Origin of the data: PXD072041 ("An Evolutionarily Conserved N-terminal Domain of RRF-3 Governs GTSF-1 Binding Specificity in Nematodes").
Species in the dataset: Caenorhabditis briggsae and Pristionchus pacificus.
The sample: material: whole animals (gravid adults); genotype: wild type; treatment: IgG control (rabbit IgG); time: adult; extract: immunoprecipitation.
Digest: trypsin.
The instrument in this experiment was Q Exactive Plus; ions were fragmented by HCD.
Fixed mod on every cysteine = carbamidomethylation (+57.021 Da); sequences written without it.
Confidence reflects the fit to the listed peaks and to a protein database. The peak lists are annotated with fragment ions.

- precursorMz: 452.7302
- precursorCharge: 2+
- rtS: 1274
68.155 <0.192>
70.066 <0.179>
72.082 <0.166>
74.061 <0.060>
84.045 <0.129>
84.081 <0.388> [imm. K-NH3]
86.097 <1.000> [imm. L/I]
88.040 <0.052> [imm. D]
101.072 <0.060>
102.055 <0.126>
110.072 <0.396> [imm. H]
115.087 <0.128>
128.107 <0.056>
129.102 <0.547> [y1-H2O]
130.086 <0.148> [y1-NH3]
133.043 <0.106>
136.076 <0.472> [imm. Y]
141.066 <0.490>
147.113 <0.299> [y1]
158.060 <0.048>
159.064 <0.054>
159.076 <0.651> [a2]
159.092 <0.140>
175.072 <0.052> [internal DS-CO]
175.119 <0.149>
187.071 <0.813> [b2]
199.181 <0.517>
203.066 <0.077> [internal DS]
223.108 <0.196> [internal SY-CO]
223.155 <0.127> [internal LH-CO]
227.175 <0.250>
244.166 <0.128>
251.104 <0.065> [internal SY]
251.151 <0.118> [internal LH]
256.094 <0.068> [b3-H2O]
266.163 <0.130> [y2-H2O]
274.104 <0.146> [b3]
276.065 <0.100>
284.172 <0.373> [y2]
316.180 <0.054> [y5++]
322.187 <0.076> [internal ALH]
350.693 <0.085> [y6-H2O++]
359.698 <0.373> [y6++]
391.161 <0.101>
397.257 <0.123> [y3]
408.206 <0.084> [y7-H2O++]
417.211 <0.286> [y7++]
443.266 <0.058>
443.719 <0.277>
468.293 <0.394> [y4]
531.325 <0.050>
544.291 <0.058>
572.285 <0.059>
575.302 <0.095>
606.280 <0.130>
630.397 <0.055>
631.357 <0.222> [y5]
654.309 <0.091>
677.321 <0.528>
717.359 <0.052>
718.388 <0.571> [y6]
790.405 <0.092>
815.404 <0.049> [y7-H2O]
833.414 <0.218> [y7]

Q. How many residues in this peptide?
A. A total of 8 residues.

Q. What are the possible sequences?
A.
1) ADSYALHK (high)

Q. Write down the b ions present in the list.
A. b2 and b3.

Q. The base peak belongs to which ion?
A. Peak at m/z 86.097, assigned imm. L/I: the immonium ion of leucine or isoleucine.

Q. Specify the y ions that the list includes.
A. y1, y2, y3, y4, y5, y6 and y7.

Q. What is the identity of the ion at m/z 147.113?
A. m/z 147.113 = y1; the last residue (K), charge 1+.